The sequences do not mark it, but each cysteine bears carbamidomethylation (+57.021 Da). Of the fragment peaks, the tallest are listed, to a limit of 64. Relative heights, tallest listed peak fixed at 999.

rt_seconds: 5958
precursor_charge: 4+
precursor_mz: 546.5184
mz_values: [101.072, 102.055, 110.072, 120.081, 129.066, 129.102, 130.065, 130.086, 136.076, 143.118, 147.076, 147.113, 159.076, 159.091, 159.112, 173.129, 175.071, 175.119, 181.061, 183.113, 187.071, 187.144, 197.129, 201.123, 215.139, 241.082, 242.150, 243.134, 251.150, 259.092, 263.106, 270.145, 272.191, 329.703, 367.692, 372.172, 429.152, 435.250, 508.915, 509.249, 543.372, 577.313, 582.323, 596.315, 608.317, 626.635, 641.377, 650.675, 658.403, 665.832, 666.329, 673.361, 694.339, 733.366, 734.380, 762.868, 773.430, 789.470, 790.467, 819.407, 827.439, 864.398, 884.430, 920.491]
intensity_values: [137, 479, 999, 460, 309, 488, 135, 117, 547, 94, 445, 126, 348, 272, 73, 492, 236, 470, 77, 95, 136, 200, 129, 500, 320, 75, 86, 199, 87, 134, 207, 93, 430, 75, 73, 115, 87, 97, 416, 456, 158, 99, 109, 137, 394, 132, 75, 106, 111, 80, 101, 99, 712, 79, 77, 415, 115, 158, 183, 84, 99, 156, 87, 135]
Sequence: SSLEELHGDANWGEDLRVR
Match probability: 0.99
Modified residues: none; Theoretical neutral mass: 2182.0403 Da; Mass error: +1.9 ppm; Bond coverage: 9 of 18; Order not fixed by the main ion series: L3-E5, A10-E14, L16-V18
Labelled peaks: 102.055 (immonium E), 110.072 (immonium H), 147.076 (a2), 159.091 (immonium W), 175.071 (b2), 175.119 (y1), 270.145 (b3-H2O), 272.191 (y4++), 329.703 (y5++), 508.915 (y13+++), 509.249 (y13+++ isotope), 543.372 (y4), 608.317 (y10++), 641.377 (y5-NH3), 658.403 (y5), 665.832 (y11++), 666.329 (y11++ isotope), 694.339 (y12++), 762.868 (y13++), 819.407 (y14++), 827.439 (y7-NH3)

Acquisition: Sample species: Homo sapiens. Sample conditions: material: peripheral blood mononuclear cells; treatment: inflammatory stimulation plus dexamethasone; extract: nuclear proteins; method: Q Exactive LC-MS/MS. The peptides result from digestion with trypsin. Fragmentation | HCD.